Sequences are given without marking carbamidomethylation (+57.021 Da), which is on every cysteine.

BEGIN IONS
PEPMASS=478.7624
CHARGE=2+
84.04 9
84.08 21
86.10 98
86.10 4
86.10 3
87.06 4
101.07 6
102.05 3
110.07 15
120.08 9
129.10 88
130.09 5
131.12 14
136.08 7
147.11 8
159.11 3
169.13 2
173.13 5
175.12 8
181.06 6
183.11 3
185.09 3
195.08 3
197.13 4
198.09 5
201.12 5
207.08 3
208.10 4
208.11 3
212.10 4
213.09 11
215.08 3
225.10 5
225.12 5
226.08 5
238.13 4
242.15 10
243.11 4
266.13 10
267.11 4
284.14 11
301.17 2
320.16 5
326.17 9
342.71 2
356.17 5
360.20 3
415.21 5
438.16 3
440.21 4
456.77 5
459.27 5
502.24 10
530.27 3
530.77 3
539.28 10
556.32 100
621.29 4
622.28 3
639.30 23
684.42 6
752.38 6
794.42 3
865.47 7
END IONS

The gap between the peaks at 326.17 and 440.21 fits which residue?
The interval measures 114.04 and matches asparagine (N), residue mass 114.04.

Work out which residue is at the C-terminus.
R (arginine).

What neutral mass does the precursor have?
The m/z less the proton mass (1.00728), all multiplied by 2, is 955.510 Da.

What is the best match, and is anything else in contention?
[-18.0106]-ETLNVKDR
Reliability: 99%

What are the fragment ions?
86.10 immonium L/I, 84.08 immonium K-NH3, 213.09 b2, 539.28 b5, 326.17 b3, 84.04 a1, 175.12 y1, 87.06 immonium N, 440.21 b4, 185.09 a2, 102.05 immonium E, 195.08 b2-H2O

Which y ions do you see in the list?
y1.

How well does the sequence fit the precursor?
We calculate m/z 478.7616, so the error is +1.6 ppm.